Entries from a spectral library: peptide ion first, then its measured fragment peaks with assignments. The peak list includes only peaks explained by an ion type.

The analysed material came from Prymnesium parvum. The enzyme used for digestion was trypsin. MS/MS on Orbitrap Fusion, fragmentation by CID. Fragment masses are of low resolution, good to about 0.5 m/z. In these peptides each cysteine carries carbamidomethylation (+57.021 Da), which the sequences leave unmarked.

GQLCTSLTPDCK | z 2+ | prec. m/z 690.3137
299.2 120 b3
307.1 134 y2
519.3 999 y4
620.3 270 y5
647.2 113 b6
681.8 798 p-18^2+
760.3 168 b7
843.4 184 b8-18
844.5 270 b8-17
845.5 145 b8-17 13C
Estimated confidence: 0.99

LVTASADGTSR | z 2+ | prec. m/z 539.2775
175.2 379 y1
185.2 535 a2
213.2 999 b2
262.1 851 y2
385.3 363 b4
420.2 417 y4
472.3 405 b5
606.4 354 y6
658.3 304 b7
693.4 619 y7
865.4 839 y9
Estimated confidence: 0.99